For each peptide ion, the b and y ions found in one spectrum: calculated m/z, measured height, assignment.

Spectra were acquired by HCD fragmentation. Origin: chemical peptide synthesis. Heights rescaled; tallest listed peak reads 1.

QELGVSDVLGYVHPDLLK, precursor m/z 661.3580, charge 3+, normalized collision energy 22
x=147.113 y=0.02 <y1>
x=258.108 y=0.17 <b2>
x=371.193 y=0.05 <b3>
x=521.290 y=0.07 <y9 2+>
x=577.832 y=0.07 <y10 2+>
x=585.361 y=0.07 <y5>
x=627.366 y=0.07 <y11 2+>
x=684.880 y=0.10 <y12 2+>
x=722.420 y=0.07 <y6>
x=728.396 y=1.00 <y13 2+>
x=777.930 y=0.12 <y14 2+>
x=806.441 y=0.40 <y15 2+>
x=821.488 y=0.02 <y7>
x=862.983 y=0.26 <y16 2+>
x=1041.573 y=0.07 <y9>

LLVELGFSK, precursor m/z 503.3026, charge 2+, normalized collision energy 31
x=147.113 y=0.02 <y1>
x=227.175 y=0.41 <b2>
x=234.145 y=0.11 <y2>
x=326.244 y=0.02 <b3>
x=381.213 y=0.06 <y3>
x=390.219 y=0.02 <y7 2+>
x=438.235 y=0.18 <y4>
x=455.286 y=0.02 <b4>
x=551.319 y=0.29 <y5>
x=680.361 y=0.36 <y6>
x=779.430 y=1.00 <y7>
x=892.514 y=0.20 <y8>

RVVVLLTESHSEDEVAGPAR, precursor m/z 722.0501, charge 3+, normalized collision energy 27
x=175.119 y=0.19 <y1>
x=400.230 y=0.17 <y4>
x=471.267 y=0.29 <y5>
x=567.835 y=0.30 <b10 2+>
x=570.336 y=0.14 <y6>
x=584.273 y=0.57 <y11 2+>
x=611.351 y=0.65 <b11 2+>
x=627.789 y=0.68 <y12 2+>
x=675.872 y=0.31 <b12 2+>
x=680.482 y=0.21 <b6>
x=692.310 y=0.15 <y13 2+>
x=699.378 y=0.25 <y7>
x=733.386 y=0.58 <b13 2+>
x=742.834 y=0.16 <y14 2+>
x=781.529 y=0.15 <b7>
x=797.907 y=0.48 <b14 2+>
x=814.405 y=0.35 <y8>
x=847.441 y=0.48 <b15 2+>
x=882.960 y=0.25 <b16 2+>
x=910.572 y=0.54 <b8>
x=943.448 y=0.43 <y9>
x=997.604 y=0.45 <b9>
x=1030.480 y=1.00 <y10>
x=1167.539 y=0.10 <y11>

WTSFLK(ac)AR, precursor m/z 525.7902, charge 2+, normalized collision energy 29
x=175.119 y=0.07 <y1>
x=246.156 y=0.14 <y2>
x=265.176 y=0.01 <y4 2+>
x=288.134 y=0.16 <b2>
x=338.711 y=0.03 <y5 2+>
x=382.227 y=0.01 <y6 2+>
x=416.262 y=0.24 <y3>
x=529.346 y=0.22 <y4>
x=635.319 y=0.01 <b5>
x=676.414 y=0.23 <y5>
x=763.446 y=1.00 <y6>
x=864.494 y=0.39 <y7>

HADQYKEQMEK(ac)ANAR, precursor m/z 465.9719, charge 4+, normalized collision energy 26
x=175.119 y=0.08 <y1>
x=180.603 y=0.01 <y3 2+>
x=209.103 y=0.07 <b2>
x=216.122 y=0.03 <y4 2+>
x=246.156 y=0.13 <y2>
x=301.174 y=0.12 <y5 2+>
x=324.130 y=0.05 <b3>
x=360.199 y=0.47 <y3>
x=431.236 y=1.00 <y4>
x=436.698 y=0.05 <b7 2+>
x=452.189 y=0.08 <b4>
x=477.550 y=0.02 <b11 3+>
x=500.728 y=0.35 <b8 2+>
x=501.230 y=0.17 <b12 3+>
x=566.248 y=0.22 <b9 2+>
x=601.342 y=0.59 <y5>
x=615.252 y=0.20 <b5>
x=630.769 y=0.37 <b10 2+>
x=715.822 y=0.08 <b11 2+>
x=730.384 y=0.13 <y6>
x=743.347 y=0.05 <b6>
x=1000.448 y=0.02 <b8>